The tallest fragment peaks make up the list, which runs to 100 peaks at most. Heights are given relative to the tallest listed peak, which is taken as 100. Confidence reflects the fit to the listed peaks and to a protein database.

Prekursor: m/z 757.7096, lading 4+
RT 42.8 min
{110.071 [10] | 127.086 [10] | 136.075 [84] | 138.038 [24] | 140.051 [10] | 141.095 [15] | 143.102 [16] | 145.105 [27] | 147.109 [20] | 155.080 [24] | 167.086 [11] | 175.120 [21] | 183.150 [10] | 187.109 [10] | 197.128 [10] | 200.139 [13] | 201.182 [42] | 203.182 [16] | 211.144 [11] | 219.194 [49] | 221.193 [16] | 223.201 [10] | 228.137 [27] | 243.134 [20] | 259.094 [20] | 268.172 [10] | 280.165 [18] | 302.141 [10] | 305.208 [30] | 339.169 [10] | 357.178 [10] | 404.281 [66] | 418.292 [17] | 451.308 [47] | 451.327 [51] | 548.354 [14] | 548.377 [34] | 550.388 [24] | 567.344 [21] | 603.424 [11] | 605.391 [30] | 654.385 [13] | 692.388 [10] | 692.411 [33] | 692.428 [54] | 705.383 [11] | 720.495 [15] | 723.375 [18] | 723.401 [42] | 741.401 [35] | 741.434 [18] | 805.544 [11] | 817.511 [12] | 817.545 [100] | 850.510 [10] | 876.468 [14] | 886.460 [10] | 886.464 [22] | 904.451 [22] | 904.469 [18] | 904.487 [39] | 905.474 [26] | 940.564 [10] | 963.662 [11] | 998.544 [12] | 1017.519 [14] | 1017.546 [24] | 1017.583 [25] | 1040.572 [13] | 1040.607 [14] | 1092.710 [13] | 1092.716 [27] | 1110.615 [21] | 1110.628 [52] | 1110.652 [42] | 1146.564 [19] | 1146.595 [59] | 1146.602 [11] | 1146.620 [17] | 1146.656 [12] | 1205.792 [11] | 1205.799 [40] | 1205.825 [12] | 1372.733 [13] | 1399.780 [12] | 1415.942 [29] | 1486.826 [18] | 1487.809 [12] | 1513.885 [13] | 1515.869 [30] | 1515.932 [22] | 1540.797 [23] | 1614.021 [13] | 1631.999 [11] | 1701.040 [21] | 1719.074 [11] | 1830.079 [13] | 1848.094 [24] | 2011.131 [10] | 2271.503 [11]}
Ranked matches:
* [iTRAQ8plex]-K[iTRAQ8plex]LIELPLSESEYSLPGLVK[iTRAQ8plex] (0.95)
Theoretical neutral mass: 3026.8036 Da
Mass error: +1.9 ppm
Residues the ladder does not order: K1-I3, P6-L7, S8-E9, S13-L14, G16-L17, V18-K19
Marked peaks:
550.39 y2
720.50 y4
817.55 y5
963.66 b3
1092.72 b4
1205.80 b5
1415.94 b7
1632.00 b9
1719.07 b10
1848.09 b11
2011.13 b12
1614.02 b9-H2O
1701.04 b10-H2O
1830.08 b11-H2O
1040.61 b13-H2O++
136.08 imm. Y

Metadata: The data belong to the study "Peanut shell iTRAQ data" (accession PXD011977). Taxonomy: Arachis hypogaea. Conditions of this sample: run type: fraction series; material: shell; extract: high-pH reversed-phase peptide fraction; itraq channels: mixed treatment conditions. Digestion of the proteins employed trypsin. The spectra were recorded on TripleTOF 5600.